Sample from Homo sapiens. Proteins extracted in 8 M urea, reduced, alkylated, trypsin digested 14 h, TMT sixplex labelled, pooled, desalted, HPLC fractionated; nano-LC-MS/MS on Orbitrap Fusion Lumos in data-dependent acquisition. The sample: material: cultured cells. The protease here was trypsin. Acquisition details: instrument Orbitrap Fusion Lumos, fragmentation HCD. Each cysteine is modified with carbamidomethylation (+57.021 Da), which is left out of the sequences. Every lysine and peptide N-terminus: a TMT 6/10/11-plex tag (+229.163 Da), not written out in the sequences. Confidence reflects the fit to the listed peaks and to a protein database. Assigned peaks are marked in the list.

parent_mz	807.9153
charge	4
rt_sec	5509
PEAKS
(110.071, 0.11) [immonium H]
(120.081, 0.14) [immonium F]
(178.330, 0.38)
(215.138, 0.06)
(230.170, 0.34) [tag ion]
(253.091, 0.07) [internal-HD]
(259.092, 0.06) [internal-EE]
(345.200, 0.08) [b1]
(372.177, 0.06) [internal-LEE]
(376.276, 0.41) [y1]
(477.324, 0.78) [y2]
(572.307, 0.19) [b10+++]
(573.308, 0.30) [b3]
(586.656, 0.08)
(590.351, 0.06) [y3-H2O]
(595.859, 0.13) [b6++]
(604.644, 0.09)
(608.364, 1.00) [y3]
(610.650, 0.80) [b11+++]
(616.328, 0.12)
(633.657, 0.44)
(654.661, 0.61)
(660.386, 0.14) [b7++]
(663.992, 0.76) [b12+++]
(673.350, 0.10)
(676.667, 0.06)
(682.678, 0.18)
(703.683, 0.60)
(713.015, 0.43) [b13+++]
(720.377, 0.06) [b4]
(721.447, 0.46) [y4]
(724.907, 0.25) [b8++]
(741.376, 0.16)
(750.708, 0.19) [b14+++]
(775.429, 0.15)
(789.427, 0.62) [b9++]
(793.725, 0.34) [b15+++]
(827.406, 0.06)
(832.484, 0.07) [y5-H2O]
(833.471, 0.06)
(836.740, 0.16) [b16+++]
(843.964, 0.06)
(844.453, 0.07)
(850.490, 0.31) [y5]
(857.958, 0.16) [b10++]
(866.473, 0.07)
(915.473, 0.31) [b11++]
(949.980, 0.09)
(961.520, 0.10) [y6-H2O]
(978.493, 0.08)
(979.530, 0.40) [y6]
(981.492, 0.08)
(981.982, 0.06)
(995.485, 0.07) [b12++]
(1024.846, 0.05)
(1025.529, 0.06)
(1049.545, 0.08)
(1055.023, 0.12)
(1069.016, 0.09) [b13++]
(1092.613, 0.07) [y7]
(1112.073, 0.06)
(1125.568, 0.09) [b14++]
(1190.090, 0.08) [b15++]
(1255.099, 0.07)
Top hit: DIDFLKEEEHDCFLEEIMTK
Confidence: high, 99%
PTMs: only the fixed ones | Elemental formula: C135[13C]12H229N28[15N]3O45S2 | Calculated monoisotopic mass: 3227.6339 Da | Precursor error: -0.6 ppm | Explained intensity: 70% | Backbone bonds with an ion: 17 of 19 | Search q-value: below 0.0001 | Protein match: Inosine-5'-monophosphate dehydrogenase 2 (IMPDH2, P12268) | Protein positions: 162-181 | Protein's organism: Homo sapiens | Residues the ladder does not order: I2-D3, L5-K6